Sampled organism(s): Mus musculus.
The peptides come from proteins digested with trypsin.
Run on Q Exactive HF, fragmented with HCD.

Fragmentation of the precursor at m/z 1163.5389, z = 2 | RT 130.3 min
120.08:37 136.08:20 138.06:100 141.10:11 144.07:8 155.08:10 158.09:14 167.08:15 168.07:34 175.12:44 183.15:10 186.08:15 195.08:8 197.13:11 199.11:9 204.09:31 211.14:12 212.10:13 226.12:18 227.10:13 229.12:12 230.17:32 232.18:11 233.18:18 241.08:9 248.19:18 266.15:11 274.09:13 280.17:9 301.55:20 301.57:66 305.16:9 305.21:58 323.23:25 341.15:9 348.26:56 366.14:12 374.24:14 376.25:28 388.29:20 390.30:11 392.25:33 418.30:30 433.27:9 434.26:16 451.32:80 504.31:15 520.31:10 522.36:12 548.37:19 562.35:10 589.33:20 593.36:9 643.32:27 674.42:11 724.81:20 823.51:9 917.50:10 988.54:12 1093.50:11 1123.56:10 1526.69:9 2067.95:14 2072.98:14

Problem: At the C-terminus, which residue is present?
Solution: R = arginine.

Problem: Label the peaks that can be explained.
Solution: 175.12 is y1 +R, 643.32 is y5, 1093.50 is y9, 1526.69 is y13, 392.25 is b1 +[+304.2071]-S, 520.31 is b2 +Q, 158.09 is y1-NH3, 305.16 is y2-NH3, 589.33 is b3-H3PO4, 917.50 is b6-H3PO4, 988.54 is b7-H3PO4, 120.08 is immonium F, 305.21 is tag ion

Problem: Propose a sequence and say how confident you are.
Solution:
#1 [+304.2071]-SQS[+79.9663]LTNAFSFSESSFFR	very strong, 98%

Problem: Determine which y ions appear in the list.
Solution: y1, y5, y9 and y13.

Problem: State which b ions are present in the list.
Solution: b1 and b2.

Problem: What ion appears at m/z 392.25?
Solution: mz=392.25; ion=b1; description=the first residue (S), charge 1+

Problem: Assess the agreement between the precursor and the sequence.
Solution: The calculated m/z is 1163.5392, so the error is -0.3 ppm.